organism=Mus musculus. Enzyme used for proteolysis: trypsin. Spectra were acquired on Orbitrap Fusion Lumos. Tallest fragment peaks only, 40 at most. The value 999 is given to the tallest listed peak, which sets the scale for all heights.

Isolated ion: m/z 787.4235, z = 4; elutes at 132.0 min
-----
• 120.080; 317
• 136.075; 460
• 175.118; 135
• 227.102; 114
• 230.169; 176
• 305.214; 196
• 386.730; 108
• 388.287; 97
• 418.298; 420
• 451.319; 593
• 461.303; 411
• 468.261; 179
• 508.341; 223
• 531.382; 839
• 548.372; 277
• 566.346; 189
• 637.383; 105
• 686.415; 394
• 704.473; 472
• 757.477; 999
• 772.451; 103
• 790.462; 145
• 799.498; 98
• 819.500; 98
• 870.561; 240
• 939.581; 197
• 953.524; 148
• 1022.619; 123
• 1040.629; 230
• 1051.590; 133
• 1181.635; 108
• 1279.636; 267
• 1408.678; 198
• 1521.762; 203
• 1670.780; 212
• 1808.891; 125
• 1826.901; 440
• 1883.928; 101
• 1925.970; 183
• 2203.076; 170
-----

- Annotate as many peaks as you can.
  y1 at 175.118 | y3 at 704.473 | y4 at 819.500 | y8 at 1279.636 | y9 at 1408.678 | y10 at 1521.762 | y13 at 1826.901 | y14 at 1925.970 | b1 at 418.298 | b2 at 531.382 | b4 at 757.477 | b5 at 870.561 | y13-18 at 1808.891 | b6-18 at 939.581 | b7-18 at 1040.629 | internal PE at 227.102 | F immonium at 120.080 | Y immonium at 136.075 | intact tag at 305.214

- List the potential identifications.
  * [TMTpro]-IIPEISTYVGTFLEGC[Carbamidomethyl]QDDPK[TMTpro]R | 0.99

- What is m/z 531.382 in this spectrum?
  The peak at m/z 531.382 is the ion b2, which here means the first 2 residues (II), charge 1+.

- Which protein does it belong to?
  Myb-binding protein 1A (Mybbp1a, Q7TPV4), residues 346 to 367.

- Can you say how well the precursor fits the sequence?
  The calculated m/z is 787.4226, so the error is +1.1 ppm.

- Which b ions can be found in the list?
  b1, b2, b4 and b5.